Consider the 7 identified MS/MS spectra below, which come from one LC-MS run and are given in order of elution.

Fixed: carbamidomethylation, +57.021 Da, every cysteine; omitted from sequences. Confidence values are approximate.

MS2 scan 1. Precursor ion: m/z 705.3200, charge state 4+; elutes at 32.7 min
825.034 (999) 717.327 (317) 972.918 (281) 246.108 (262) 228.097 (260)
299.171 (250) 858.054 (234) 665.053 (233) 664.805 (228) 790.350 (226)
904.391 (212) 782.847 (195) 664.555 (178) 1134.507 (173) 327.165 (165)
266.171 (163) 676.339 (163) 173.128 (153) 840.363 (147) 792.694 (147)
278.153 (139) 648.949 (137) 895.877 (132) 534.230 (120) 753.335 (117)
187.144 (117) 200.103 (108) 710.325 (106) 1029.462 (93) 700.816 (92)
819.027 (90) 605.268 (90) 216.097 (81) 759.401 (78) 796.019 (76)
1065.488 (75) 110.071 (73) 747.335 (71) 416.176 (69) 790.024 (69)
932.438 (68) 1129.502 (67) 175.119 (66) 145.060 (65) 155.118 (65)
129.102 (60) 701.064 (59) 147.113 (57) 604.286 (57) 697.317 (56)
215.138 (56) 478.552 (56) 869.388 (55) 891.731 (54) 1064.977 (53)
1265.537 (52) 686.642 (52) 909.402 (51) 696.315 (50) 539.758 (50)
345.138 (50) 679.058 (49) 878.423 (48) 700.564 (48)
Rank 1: SGTVSQEALHQDMPEESSEEDSLRR picked at isotope +1
Confidence in the match: probable
Formula: C112H181N35O48S
Share of listed intensity explained: 58%
Backbone bonds with an ion: 15 of 24
Neutral mass: 2817.251 Da (M+1 peak)
Fragment ions:
m/z 110.071: imm H
m/z 145.060: b_2
m/z 175.119: y_1
m/z 216.097: internal-SQ
m/z 228.097: b_3-H2O
m/z 246.108: b_3
m/z 266.171: y_4(2+)
m/z 327.165: b_4-H2O
m/z 345.138: internal-SQE
m/z 416.176: internal-SQEA
m/z 478.552: y_12(3+)
m/z 539.758: y_9(2+)
m/z 648.949: y_16(3+)
m/z 686.642: y_17(3+)
m/z 700.564: precursor-H2O(4+)
m/z 700.816: precursor-NH3(4+)
m/z 701.064: precursor-NH3(4+) 13C
m/z 710.325: y_18(3+)
m/z 717.327: y_12(2+)
m/z 753.335: y_19(3+)
m/z 782.847: y_13(2+)
m/z 796.019: y_20(3+)
m/z 825.034: y_21(3+)
m/z 840.363: y_14(2+)
m/z 858.054: y_22(3+)
m/z 891.731: y_23(3+)
m/z 895.877: y_15-NH3(2+)
m/z 904.391: y_15(2+)
m/z 972.918: y_16(2+)
m/z 1029.462: y_17(2+)
m/z 1064.977: y_18(2+)
m/z 1129.502: y_19(2+)

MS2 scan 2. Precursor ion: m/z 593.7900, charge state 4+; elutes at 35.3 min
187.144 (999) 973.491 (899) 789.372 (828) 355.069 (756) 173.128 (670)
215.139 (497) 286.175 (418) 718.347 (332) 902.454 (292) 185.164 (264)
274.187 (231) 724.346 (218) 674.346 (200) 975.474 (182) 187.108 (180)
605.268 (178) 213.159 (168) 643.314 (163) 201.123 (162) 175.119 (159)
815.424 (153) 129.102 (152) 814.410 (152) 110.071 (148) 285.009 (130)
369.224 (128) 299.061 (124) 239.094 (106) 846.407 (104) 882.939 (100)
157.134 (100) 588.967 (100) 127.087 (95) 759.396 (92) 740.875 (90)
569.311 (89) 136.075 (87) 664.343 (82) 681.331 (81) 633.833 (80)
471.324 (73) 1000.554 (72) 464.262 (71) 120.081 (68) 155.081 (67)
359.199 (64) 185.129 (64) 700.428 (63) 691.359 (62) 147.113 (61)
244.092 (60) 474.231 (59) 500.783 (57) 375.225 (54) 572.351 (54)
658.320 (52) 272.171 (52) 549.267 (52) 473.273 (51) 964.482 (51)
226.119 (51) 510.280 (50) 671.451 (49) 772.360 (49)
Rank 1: SLENYHFVDEHGKDQGINIR picked at isotope +1
Confidence in the match: probable
Runners-up: SLEN[+0.9840]YHFVDEHGKDQGINIR [unlikely]
Formula: C103H155N31O34
Share of listed intensity explained: 24%
Backbone bonds with an ion: 12 of 19
Neutral mass: 2371.131 Da (M+1 peak)
Fragment ions under the best match:
m/z 110.071: imm H
m/z 120.081: imm F
m/z 136.075: imm Y
m/z 173.128: a_2
m/z 175.119: y_1
m/z 201.123: b_2
m/z 500.783: y_9(2+)
m/z 569.311: y_10(2+)
m/z 572.351: y_5
m/z 588.967: y_15(3+)
m/z 633.833: y_11(2+)
m/z 643.314: y_16(3+)
m/z 681.331: y_17(3+)
m/z 724.346: y_18(3+)
m/z 740.875: y_13(2+)
m/z 814.410: y_14(2+)
m/z 815.424: y_7
m/z 882.939: y_15(2+)
m/z 964.482: y_16(2+)
m/z 1000.554: y_9

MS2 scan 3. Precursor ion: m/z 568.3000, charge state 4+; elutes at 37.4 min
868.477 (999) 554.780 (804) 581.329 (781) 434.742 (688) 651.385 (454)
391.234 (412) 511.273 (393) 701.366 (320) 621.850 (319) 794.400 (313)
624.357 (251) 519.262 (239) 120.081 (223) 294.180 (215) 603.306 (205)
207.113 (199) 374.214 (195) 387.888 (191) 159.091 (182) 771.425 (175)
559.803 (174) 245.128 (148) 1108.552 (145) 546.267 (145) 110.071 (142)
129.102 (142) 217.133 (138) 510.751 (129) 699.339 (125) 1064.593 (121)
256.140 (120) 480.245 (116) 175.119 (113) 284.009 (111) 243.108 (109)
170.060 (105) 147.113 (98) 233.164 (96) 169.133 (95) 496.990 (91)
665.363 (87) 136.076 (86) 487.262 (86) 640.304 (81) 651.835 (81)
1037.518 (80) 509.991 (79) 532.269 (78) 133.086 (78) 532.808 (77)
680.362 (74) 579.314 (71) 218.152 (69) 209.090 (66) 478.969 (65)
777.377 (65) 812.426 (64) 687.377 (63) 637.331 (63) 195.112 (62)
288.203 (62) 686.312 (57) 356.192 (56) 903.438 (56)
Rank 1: WKRPPENEAPPVPFLHAQR picked at isotope +1
Confidence in the match: probable
Formula: C105H157N31O26
Share of listed intensity explained: 73%
Backbone bonds with an ion: 10 of 18
Neutral mass: 2269.171 Da (M+1 peak)
Fragment ions:
m/z 110.071: imm H
m/z 120.081: imm F
m/z 159.091: imm W
m/z 175.119: y_1
m/z 195.112: internal-PP
m/z 217.133: internal-PF-CO
m/z 245.128: internal-PF
m/z 256.140: y_4(2+)
m/z 294.180: internal-PPV
m/z 374.214: y_3
m/z 387.888: y_10(3+)
m/z 391.234: internal-PPVP
m/z 434.742: y_7(2+)
m/z 510.751: b_8-NH3(2+)
m/z 511.273: y_4
m/z 519.262: b_8(2+)
m/z 532.808: y_9(2+)
m/z 546.267: b_9-NH3(2+)
m/z 554.780: b_9(2+)
m/z 581.329: y_10(2+)
m/z 603.306: b_10(2+)
m/z 624.357: y_5
m/z 651.385: internal-PPVPFL
m/z 651.835: b_11(2+)
m/z 701.366: b_12(2+)
m/z 771.425: y_6
m/z 794.400: y_14-NH3(2+)
m/z 868.477: y_7
m/z 1037.518: b_8
m/z 1064.593: y_9
m/z 1108.552: b_9

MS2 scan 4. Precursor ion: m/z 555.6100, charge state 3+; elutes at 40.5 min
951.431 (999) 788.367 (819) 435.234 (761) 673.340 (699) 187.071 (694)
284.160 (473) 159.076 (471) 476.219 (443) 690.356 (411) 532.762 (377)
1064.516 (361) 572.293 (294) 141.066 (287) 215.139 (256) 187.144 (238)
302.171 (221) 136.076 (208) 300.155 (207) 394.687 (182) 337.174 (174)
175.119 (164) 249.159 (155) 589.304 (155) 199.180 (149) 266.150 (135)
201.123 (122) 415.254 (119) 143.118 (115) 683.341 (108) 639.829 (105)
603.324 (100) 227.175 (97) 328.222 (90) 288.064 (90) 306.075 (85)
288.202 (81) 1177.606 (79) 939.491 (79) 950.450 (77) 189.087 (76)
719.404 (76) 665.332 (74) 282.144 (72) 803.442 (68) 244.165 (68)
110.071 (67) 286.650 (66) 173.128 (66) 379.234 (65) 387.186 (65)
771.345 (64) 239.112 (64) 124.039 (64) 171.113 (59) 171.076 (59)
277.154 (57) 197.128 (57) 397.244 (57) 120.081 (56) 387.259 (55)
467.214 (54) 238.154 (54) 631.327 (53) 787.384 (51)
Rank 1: GELSTLLYN[+0.9840]THPYR
Confidence in the match: probable
Formula: C75H113N19O24
Share of listed intensity explained: 82%
Backbone bonds with an ion: 11 of 13
Neutral mass: 1663.808 Da
Fragment ions:
m/z 110.071: imm H
m/z 136.076: imm Y
m/z 159.076: a_2
m/z 171.076: internal-ST-H2O
m/z 173.128: internal-LS-CO
m/z 175.119: y_1
m/z 187.071: b_2
m/z 187.144: internal-TL-CO
m/z 189.087: internal-ST
m/z 197.128: internal-TL-H2O
m/z 199.180: internal-LL-CO
m/z 201.123: internal-LS
m/z 215.139: internal-TL
m/z 227.175: internal-LL
m/z 239.112: internal-TH
m/z 249.159: internal-LY-CO
m/z 277.154: internal-LY
m/z 282.144: b_3-H2O
m/z 284.160: internal-LST-H2O
m/z 286.650: y_4(2+)
m/z 300.155: b_3
m/z 302.171: internal-LST
m/z 328.222: internal-TLL
m/z 337.174: y_5(2+)
m/z 387.186: b_4
m/z 394.687: y_6(2+)
m/z 415.254: internal-LSTL
m/z 435.234: y_3
m/z 467.214: y_7-H2O(2+)
m/z 476.219: y_7(2+)
m/z 532.762: y_8(2+)
m/z 572.293: y_4
m/z 589.304: y_9(2+)
m/z 639.829: y_10(2+)
m/z 673.340: y_5
m/z 683.341: y_11(2+)
m/z 771.345: y_6-NH3
m/z 788.367: y_6
m/z 951.431: y_7
m/z 1064.516: y_8
m/z 1177.606: y_9

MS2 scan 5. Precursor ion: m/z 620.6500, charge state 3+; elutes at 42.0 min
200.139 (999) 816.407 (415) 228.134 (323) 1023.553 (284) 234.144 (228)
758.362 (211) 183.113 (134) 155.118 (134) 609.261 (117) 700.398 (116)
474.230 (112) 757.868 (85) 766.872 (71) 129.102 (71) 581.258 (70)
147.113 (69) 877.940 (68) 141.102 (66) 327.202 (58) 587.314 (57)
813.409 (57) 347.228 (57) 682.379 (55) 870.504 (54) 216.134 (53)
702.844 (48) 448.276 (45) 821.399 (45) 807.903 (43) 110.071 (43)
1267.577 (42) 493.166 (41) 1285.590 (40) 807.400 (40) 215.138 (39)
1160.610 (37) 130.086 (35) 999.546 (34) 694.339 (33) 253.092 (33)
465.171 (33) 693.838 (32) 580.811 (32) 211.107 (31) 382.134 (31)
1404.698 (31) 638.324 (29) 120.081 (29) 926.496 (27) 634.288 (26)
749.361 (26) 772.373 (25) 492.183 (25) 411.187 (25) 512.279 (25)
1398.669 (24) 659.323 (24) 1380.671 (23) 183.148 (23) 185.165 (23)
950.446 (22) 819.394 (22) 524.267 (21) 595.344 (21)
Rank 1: NIVQEDHPIMSFTISK picked at isotope +1
Confidence in the match: probable
Formula: C82H131N21O26S
Share of listed intensity explained: 71%
Backbone bonds with an ion: 14 of 15
Neutral mass: 1858.928 Da (M+1 peak)
Fragment ions:
m/z 110.071: imm H
m/z 120.081: imm F
m/z 129.102: y_1-H2O
m/z 130.086: y_1-NH3
m/z 147.113: y_1
m/z 200.139: a_2
m/z 211.107: b_2-NH3
m/z 215.138: internal-TI
m/z 216.134: y_2-H2O
m/z 228.134: b_2
m/z 234.144: y_2
m/z 253.092: internal-DH
m/z 327.202: b_3
m/z 347.228: y_3
m/z 382.134: internal-EDH
m/z 448.276: y_4
m/z 512.279: y_9(2+)
m/z 580.811: y_10(2+)
m/z 595.344: y_5
m/z 638.324: y_11(2+)
m/z 682.379: y_6
m/z 693.838: y_12-H2O(2+)
m/z 694.339: y_12-H2O(2+) 13C
m/z 702.844: y_12(2+)
m/z 757.868: y_13-H2O(2+)
m/z 758.362: y_13-NH3(2+)
m/z 766.872: y_13(2+)
m/z 807.400: y_14-H2O(2+)
m/z 807.903: y_14-H2O(2+) 13C
m/z 813.409: y_7
m/z 816.407: y_14(2+)
m/z 926.496: y_8
m/z 1023.553: y_9
m/z 1160.610: y_10

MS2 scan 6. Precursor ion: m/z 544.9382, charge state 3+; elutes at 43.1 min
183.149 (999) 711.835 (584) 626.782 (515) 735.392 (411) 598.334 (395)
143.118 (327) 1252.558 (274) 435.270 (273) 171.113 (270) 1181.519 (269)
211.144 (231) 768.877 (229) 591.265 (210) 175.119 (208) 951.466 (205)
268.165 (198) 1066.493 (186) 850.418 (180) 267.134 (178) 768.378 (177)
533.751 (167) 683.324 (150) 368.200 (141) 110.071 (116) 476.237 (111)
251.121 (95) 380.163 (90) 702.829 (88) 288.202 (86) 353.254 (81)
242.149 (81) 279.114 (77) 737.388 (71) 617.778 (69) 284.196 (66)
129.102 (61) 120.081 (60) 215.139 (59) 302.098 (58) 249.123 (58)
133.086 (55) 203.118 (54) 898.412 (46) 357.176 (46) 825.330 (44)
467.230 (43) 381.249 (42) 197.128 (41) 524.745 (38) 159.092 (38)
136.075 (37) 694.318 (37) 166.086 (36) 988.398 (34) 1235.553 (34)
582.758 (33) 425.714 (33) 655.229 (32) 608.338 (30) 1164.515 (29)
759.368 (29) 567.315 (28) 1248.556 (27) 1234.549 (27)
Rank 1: PLGLAN[+0.9840]DTDHYFLR
Confidence in the match: confident
Formula: C74H109N19O23
Share of listed intensity explained: 87%
Backbone bonds with an ion: 13 of 13
Neutral mass: 1631.793 Da
Fragment ions:
m/z 110.071: imm H
m/z 120.081: imm F
m/z 136.075: imm Y
m/z 143.118: internal-LG-CO
m/z 171.113: internal-LG
m/z 175.119: y_1
m/z 183.149: a_2
m/z 211.144: b_2
m/z 242.149: internal-GLA
m/z 268.165: b_3
m/z 284.196: internal-LGL
m/z 288.202: y_2
m/z 302.098: internal-AN[+0.9840]D
m/z 353.254: a_4
m/z 357.176: internal-GLAN[+0.9840]
m/z 368.200: y_5(2+)
m/z 381.249: b_4
m/z 425.714: y_6(2+)
m/z 435.270: y_3
m/z 467.230: y_7-H2O(2+)
m/z 476.237: y_7(2+)
m/z 524.745: y_8-H2O(2+)
m/z 533.751: y_8(2+)
m/z 567.315: b_6
m/z 591.265: y_9(2+)
m/z 598.334: y_4
m/z 617.778: y_10-H2O(2+)
m/z 626.782: y_10(2+)
m/z 683.324: y_11(2+)
m/z 702.829: y_12-H2O(2+)
m/z 711.835: y_12(2+)
m/z 735.392: y_5
m/z 759.368: y_13-H2O(2+)
m/z 768.378: y_13(2+)
m/z 768.877: y_13(2+) 13C
m/z 850.418: y_6
m/z 898.412: b_9
m/z 951.466: y_7
m/z 1066.493: y_8
m/z 1181.519: y_9
m/z 1234.549: y_10-H2O
m/z 1235.553: y_10-H2O 13C
m/z 1252.558: y_10

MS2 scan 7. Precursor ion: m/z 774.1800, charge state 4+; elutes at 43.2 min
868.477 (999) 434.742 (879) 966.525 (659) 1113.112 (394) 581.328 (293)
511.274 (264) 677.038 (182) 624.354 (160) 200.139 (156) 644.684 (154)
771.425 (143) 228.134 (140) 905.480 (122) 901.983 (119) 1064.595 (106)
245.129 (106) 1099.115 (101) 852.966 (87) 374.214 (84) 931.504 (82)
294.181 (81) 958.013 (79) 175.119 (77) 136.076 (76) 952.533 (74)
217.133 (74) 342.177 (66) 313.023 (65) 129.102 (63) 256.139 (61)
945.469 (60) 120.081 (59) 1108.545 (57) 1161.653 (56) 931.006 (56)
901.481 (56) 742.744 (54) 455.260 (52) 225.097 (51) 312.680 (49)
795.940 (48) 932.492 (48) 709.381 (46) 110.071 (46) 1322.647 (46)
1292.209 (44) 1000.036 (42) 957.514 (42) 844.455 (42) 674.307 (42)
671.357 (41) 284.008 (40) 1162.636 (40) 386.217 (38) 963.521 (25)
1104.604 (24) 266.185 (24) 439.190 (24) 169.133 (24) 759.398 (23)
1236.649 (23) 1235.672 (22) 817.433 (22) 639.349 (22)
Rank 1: NLNIQLKWKRPPENEAPPVPFLHAQR picked at isotope +1
Confidence in the match: probable
Formula: C142H222N42O36
Share of listed intensity explained: 78%
Backbone bonds with an ion: 13 of 25
Neutral mass: 3092.691 Da (M+1 peak)
Fragment ions:
m/z 110.071: imm H
m/z 120.081: imm F
m/z 175.119: y_1
m/z 200.139: a_2
m/z 217.133: internal-PF-CO
m/z 228.134: b_2
m/z 245.129: internal-PF
m/z 256.139: y_4(2+)
m/z 294.181: internal-PPV
m/z 312.680: y_5(2+)
m/z 342.177: b_3
m/z 374.214: y_3
m/z 386.217: y_6(2+)
m/z 434.742: y_7(2+)
m/z 455.260: b_4
m/z 511.274: y_4
m/z 581.328: y_10(2+)
m/z 624.354: y_5
m/z 644.684: b_16(3+)
m/z 677.038: b_17(3+)
m/z 709.381: b_18(3+)
m/z 771.425: y_6
m/z 868.477: y_7
m/z 931.006: b_15(2+)
m/z 931.504: b_15(2+) 13C
m/z 957.514: b_16-H2O(2+)
m/z 958.013: b_16-NH3(2+)
m/z 966.525: b_16(2+)
m/z 1064.595: y_9
m/z 1104.604: b_19-NH3(2+)
m/z 1113.112: b_19(2+)
m/z 1161.653: y_10

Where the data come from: The sample was prepared from Homo sapiens. Protease for the digest: trypsin. How were the ions fragmented? By HCD.